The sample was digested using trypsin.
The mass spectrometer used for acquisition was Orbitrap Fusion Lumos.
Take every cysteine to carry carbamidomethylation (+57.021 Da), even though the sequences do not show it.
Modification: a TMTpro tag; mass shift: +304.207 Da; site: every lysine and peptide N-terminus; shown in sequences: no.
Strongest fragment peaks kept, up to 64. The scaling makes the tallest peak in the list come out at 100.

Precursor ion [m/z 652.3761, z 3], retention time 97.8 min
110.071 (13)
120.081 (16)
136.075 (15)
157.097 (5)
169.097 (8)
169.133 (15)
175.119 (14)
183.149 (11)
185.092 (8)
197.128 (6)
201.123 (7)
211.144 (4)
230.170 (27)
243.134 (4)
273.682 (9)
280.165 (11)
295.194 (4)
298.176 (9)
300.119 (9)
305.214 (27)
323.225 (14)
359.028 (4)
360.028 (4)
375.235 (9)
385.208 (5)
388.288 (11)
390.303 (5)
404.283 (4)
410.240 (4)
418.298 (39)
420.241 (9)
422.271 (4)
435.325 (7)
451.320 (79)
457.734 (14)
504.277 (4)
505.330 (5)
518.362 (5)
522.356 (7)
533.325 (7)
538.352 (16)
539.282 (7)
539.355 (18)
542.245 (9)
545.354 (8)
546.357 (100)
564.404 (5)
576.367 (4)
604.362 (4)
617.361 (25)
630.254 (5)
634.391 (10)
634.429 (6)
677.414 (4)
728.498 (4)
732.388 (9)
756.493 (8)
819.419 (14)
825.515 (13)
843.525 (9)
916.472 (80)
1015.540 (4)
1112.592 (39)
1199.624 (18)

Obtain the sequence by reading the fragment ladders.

The precursor appears at m/z 652.3761 with charge 3+; its neutral mass is 1954.106 Da.

y ions, from the C-terminus, starting at water plus a proton (19.018):
y1 175.119: +156.101 = R
y3 375.235: +200.116 = tentatively L/I + S, or T + V, order unknown
y4 504.277: +129.042 = E
y5 617.361: +113.084 = L/I
y6 732.388: +115.027 = D
y7 819.419: +87.031 = S
y8 916.472: +97.053 = P
y9 1015.540: +99.068 = V
y10 1112.592: +97.052 = P
y11 1199.624: +87.032 = S
Last y ion to whole peptide (MH+): 755.49 = a gap, not read here

Beginning at a proton (1.007), read the b ions from the N-terminus:
b1 418.298: +417.291 = L/I with the terminal +304.21
b2 546.357: +128.059 = Q
b4 756.493: +210.136 = tentatively L/I + P, order unknown
b5 843.525: +87.032 = S

Reading, N- to C-terminus: LQ{210.136}SPVPSDLE{200.116}R (unresolved stretches are given as masses). Leu and Ile weigh the same, so both are written L.

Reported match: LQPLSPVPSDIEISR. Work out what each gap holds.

210.136 = PL (calculated 210.137)
200.116 = IS (calculated 200.116)
The peptide's calculated mass is 1954.106 Da.

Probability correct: 99%
Assignments:
m/z 175.119: y1
m/z 375.235: y3
m/z 504.277: y4
m/z 617.361: y5
m/z 732.388: y6
m/z 819.419: y7
m/z 916.472: y8
m/z 1015.540: y9
m/z 1112.592: y10
m/z 1199.624: y11
m/z 418.298: b1
m/z 546.357: b2
m/z 756.493: b4
m/z 843.525: b5
m/z 825.515: b5-H2O
m/z 390.303: a1
m/z 518.362: a2
m/z 728.498: a4
m/z 157.097: internal SP-CO
m/z 169.133: internal PV-CO
m/z 183.149: internal PL-CO
m/z 185.092: internal SP
m/z 197.128: internal PV
m/z 201.123: internal LS
m/z 211.144: internal PL
m/z 243.134: internal IE
m/z 280.165: internal PLS-H2O
m/z 298.176: internal PLS
m/z 300.119: internal PSD
m/z 542.245: internal PSDIE
m/z 305.214: whole tag